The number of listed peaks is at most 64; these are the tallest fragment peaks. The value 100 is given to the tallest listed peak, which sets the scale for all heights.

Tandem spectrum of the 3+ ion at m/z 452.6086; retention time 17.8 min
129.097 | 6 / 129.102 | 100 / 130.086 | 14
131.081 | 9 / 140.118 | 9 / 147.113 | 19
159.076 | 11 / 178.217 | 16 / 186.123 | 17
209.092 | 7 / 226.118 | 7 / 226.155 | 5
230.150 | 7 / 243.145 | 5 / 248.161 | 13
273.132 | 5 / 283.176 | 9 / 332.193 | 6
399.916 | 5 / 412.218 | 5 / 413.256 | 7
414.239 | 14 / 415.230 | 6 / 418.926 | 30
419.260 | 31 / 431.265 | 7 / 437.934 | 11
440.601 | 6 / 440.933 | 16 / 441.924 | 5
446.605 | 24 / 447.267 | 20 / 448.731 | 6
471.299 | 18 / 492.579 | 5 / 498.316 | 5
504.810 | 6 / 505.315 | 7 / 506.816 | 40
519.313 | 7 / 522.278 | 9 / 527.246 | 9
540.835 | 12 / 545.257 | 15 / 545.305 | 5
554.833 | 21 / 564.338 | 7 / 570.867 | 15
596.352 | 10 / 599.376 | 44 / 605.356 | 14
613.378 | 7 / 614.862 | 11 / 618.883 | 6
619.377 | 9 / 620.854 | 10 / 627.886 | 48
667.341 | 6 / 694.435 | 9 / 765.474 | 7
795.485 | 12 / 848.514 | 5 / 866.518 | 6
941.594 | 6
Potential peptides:
1) TGGKAPRKQLATK - 99%
PTMs: none
Elemental formula: C58H106N20O17
Calculated mass: 1354.8045 Da
Backbone bonds with an ion: 8 of 12
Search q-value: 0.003
Observed mass: 1354.804 Da
Residues whose order the peaks leave open: P6-L10
Fragment matches:
- y1-H2O, 129.102
- y1-NH3, 130.086
- a2, 131.081
- y1, 147.113
- b2, 159.076
- int. GK, 186.123
- y2-H2O, 230.150
- int. GGK, 243.145
- y2, 248.161
- y11+++, 399.916
- b5, 415.230
- y12+++, 418.926
- y12+++ M+1, 419.260
- p-H2O+++, 446.605
- y8++, 471.299
- y9++, 506.816
- b10++, 519.313
- b11++, 554.833
- y10++, 570.867
- b12-H2O++, 596.352
- y11++, 599.376
- b12++, 605.356
- y12-H2O++, 618.883
- y12-NH3++, 619.377
- y12++, 627.886
- int. PRKQLA, 694.435
- y8, 941.594

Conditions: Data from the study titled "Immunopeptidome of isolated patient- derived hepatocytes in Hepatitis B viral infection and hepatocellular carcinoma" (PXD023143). organism=Homo sapiens. Sample conditions: extract: HLA-I bound peptides (immunoprecipitation). No protease was used to prepare these peptides. Spectra were acquired by HCD fragmentation; the instrument was Orbitrap Fusion Lumos.